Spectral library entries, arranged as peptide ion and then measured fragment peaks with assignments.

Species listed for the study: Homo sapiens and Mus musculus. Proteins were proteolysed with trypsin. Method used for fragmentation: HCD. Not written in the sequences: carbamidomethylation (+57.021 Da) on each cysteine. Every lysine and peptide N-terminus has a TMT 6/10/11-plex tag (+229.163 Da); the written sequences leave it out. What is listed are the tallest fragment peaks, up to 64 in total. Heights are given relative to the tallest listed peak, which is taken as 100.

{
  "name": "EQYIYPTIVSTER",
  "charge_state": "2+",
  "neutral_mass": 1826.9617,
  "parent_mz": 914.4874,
  "productMz": [136.08, 175.12, 176.16, 181.10, 188.16, 199.11, 230.17, 242.11, 294.18, 312.19, 313.19, 322.19, 331.22, 359.21, 376.28, 428.26, 430.29, 440.25, 447.31, 458.28, 487.27, 576.35, 622.34, 647.39, 650.34, 699.39, 718.43, 735.42, 763.42, 789.47, 798.45, 860.51, 864.52, 865.03, 897.52, 898.52, 899.50, 902.49, 906.01, 906.48, 926.48, 927.49, 931.54, 969.56, 1030.60, 1040.60, 1065.56, 1066.56, 1111.63, 1125.59, 1178.66, 1179.64, 1182.68, 1342.71, 1370.78, 1371.79, 1452.77, 1453.75, 1470.76, 1599.84, 1654.83, 1656.85, 1670.88, 1671.88],
  "rel_int": [6, 32, 5, 7, 6, 5, 100, 5, 6, 5, 8, 10, 15, 27, 25, 8, 8, 7, 23, 84, 31, 10, 15, 9, 32, 9, 11, 9, 28, 9, 9, 13, 5, 42, 8, 13, 6, 17, 7, 5, 18, 23, 14, 6, 7, 7, 12, 12, 8, 7, 5, 12, 6, 13, 12, 28, 5, 6, 12, 8, 5, 5, 20, 30],
  "ann": ["immonium Y", "y1", "", "", "", "", "whole tag", "", "internal PTI-H2O", "internal PTI", "", "", "a1", "b1", "", "", "", "", "", "", "b2", "", "a3", "", "b3", "", "", "a4", "b4", "", "", "", "", "", "", "", "", "y8", "", "", "b5", "", "", "", "", "", "y9", "y9 iso1", "", "", "", "", "", "", "", "", "", "", "", "", "", "", "", ""]
}
Match confidence: 99%

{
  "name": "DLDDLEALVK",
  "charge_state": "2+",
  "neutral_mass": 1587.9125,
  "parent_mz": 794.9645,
  "productMz": [110.07, 112.53, 113.62, 117.72, 120.08, 140.90, 173.15, 178.29, 178.30, 186.15, 188.16, 206.98, 230.17, 248.18, 273.21, 278.43, 317.21, 345.20, 362.20, 376.28, 430.29, 447.24, 458.28, 475.34, 573.31, 586.33, 588.43, 589.43, 616.35, 659.47, 688.33, 723.40, 725.38, 773.44, 785.96, 788.50, 801.42, 819.52, 901.59, 902.47, 930.46, 1001.50, 1016.61, 1017.63, 1086.58, 1100.62, 1114.58, 1131.64, 1213.65, 1214.69, 1244.72, 1359.73, 1430.80, 1431.79, 1434.79],
  "rel_int": [7, 3, 3, 3, 4, 4, 6, 6, 7, 5, 7, 4, 78, 11, 6, 5, 5, 55, 7, 90, 11, 6, 12, 39, 60, 6, 24, 5, 5, 34, 100, 5, 6, 6, 12, 18, 19, 5, 39, 12, 52, 63, 23, 8, 7, 6, 43, 11, 24, 6, 16, 9, 18, 37, 26],
  "ann": ["", "", "", "", "", "", "", "", "", "", "", "", "whole tag", "", "", "", "", "b1", "", "y1", "a2", "", "b2", "y2", "b3", "", "y3", "", "", "y4", "b4", "", "", "", "precursor-H2O++", "y5", "b5", "", "y6", "a6", "b6", "b7", "y7", "", "a8", "", "b8", "y8", "b9", "", "y9", "", "", "", ""]
}
Match confidence: 99%

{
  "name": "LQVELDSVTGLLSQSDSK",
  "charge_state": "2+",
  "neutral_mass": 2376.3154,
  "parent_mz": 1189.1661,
  "productMz": [173.15, 175.16, 176.16, 183.11, 186.15, 188.16, 200.14, 228.13, 229.12, 230.17, 272.16, 313.24, 315.26, 340.15, 343.25, 357.18, 360.28, 376.28, 443.32, 445.30, 463.31, 471.31, 542.39, 570.38, 578.34, 665.37, 671.43, 699.42, 776.40, 784.51, 793.42, 812.51, 862.45, 880.46, 927.53, 993.54, 996.55, 1014.57, 1085.64, 1095.62, 1096.63, 1106.62, 1113.63, 1163.65, 1171.67, 1180.66, 1214.68, 1254.69, 1264.69, 1265.70, 1271.70, 1272.71, 1357.79, 1363.77, 1384.79, 1385.79, 1450.79, 1451.80, 1498.87, 1565.82, 1566.83, 1679.91, 1808.95, 1916.02],
  "rel_int": [3, 3, 5, 2, 3, 7, 2, 2, 2, 100, 2, 2, 25, 2, 44, 2, 3, 17, 10, 2, 71, 65, 12, 22, 9, 15, 7, 33, 3, 2, 6, 8, 2, 16, 24, 8, 3, 11, 2, 3, 3, 2, 4, 6, 2, 5, 3, 2, 7, 7, 3, 4, 2, 2, 3, 4, 4, 6, 2, 2, 3, 2, 2, 2],
  "ann": ["", "", "", "", "", "", "internal QV-CO", "internal QV", "internal VE", "whole tag", "internal TGL", "", "a1", "", "b1", "internal QVE", "", "y1", "a2", "y2-H2O", "y2", "b2", "a3", "b3", "y3", "y4", "a4", "b4", "y5-NH3", "a5", "y5", "b5", "y6-H2O", "y6", "b6", "y7", "b7-H2O", "b7", "a8", "b8-H2O", "b8-H2O iso1", "y8", "b8", "y9", "", "precursor-NH3++", "b9", "", "y10", "y10 iso1", "b10", "b10 iso1", "", "y11", "b11", "b11 iso1", "y12", "y12 iso1", "", "y13", "y13 iso1", "", "", ""]
}
Match confidence: 99%

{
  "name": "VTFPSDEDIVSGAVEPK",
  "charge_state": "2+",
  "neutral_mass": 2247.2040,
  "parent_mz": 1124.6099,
  "productMz": [110.07, 167.12, 173.15, 176.16, 188.16, 195.11, 230.14, 230.17, 300.12, 301.24, 329.20, 329.24, 376.27, 386.26, 393.23, 402.29, 412.27, 429.16, 430.28, 450.26, 473.33, 502.76, 516.76, 526.17, 533.32, 544.19, 549.36, 559.34, 577.35, 584.36, 601.28, 602.37, 617.81, 657.26, 665.30, 675.37, 676.36, 701.44, 810.42, 829.50, 838.42, 876.46, 895.45, 916.53, 1004.51, 1015.59, 1016.59, 1032.51, 1047.47, 1116.10, 1120.53, 1129.69, 1233.62, 1234.62, 1332.67, 1333.69, 1373.75, 1382.75, 1547.75, 1548.78, 1647.86, 1672.85, 1775.82, 1776.89],
  "rel_int": [7, 3, 3, 4, 3, 3, 3, 57, 3, 20, 4, 26, 17, 6, 3, 3, 4, 4, 32, 4, 100, 5, 6, 3, 4, 13, 14, 4, 22, 10, 2, 12, 2, 3, 3, 6, 3, 6, 3, 5, 4, 12, 12, 11, 6, 5, 6, 8, 3, 4, 19, 3, 4, 10, 5, 6, 3, 3, 3, 6, 5, 9, 3, 6],
  "ann": ["", "", "", "", "", "", "", "whole tag", "internal PSD", "a1", "", "b1", "y1", "", "", "a2", "b2-H2O", "internal PSDE", "b2", "", "y2", "", "", "", "", "internal PSDED", "a3", "b3-H2O", "b3", "y3-H2O", "", "y3", "", "", "", "", "", "y4", "", "y6", "", "b6", "", "y7", "", "y8", "y8 iso1", "", "", "", "b8", "", "b9", "", "", "", "", "", "", "", "", "", "", ""]
}
Match confidence: 99%

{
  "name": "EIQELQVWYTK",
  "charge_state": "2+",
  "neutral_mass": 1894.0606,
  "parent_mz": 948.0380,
  "productMz": [110.07, 117.51, 120.08, 123.07, 135.32, 136.07, 159.09, 175.12, 175.16, 178.30, 188.16, 230.14, 230.17, 242.15, 243.16, 248.18, 331.22, 343.25, 349.24, 359.21, 371.19, 376.28, 392.70, 393.23, 430.29, 444.30, 472.30, 477.32, 492.26, 572.36, 600.36, 613.80, 640.39, 701.40, 729.40, 814.47, 815.50, 826.46, 842.48, 860.52, 925.54, 926.53, 939.53, 940.02, 942.55, 960.53, 970.54, 1037.57, 1053.59, 1069.61, 1070.61, 1089.55, 1166.69, 1167.68, 1227.68, 1255.70, 1256.70, 1296.72, 1419.73, 1424.79, 1520.82, 1537.86, 1738.94],
  "rel_int": [6, 3, 4, 3, 3, 4, 9, 4, 7, 8, 9, 7, 100, 7, 4, 7, 32, 5, 5, 76, 12, 48, 4, 6, 7, 14, 34, 36, 11, 13, 35, 5, 36, 13, 57, 8, 6, 40, 35, 9, 20, 23, 12, 15, 10, 5, 53, 5, 14, 25, 38, 7, 6, 16, 5, 6, 9, 7, 9, 12, 6, 9, 19],
  "ann": ["", "", "", "", "", "immonium Y", "immonium W", "", "", "", "", "", "whole tag", "internal IQ", "", "", "a1", "", "", "b1", "internal IQE", "y1", "", "", "", "a2", "b2", "y2", "", "a3", "b3", "", "y3", "a4", "b4", "", "", "y4", "b5", "", "y5", "", "precursor-NH3++", "", "a6", "", "b6", "", "y6", "b7", "", "", "y7", "", "a8", "b8", "b8 iso1", "", "", "", "", "", ""]
}
Match confidence: 99%

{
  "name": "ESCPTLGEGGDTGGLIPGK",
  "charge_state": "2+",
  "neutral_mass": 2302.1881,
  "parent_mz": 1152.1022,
  "productMz": [113.60, 148.00, 149.29, 149.30, 151.93, 230.17, 303.47, 331.22, 359.21, 372.18, 376.27, 378.72, 446.25, 461.06, 492.36, 530.35, 578.28, 606.27, 643.44, 682.50, 786.36, 804.37, 889.46, 917.45, 971.60, 1015.25, 1103.52, 1134.60, 1201.70, 1332.58, 1548.68, 1633.78, 1661.76],
  "rel_int": [2, 3, 9, 4, 3, 39, 4, 6, 14, 4, 16, 5, 9, 4, 4, 100, 17, 19, 7, 5, 5, 10, 6, 12, 6, 5, 6, 5, 7, 7, 10, 9, 13],
  "ann": ["", "", "", "", "", "whole tag", "", "a1", "b1", "", "y1", "", "b2", "", "", "y3", "a3", "b3", "y4", "", "b5-H2O", "b5", "a6", "b6", "y8", "", "b8", "", "", "b11", "", "", ""]
}
Match confidence: 99%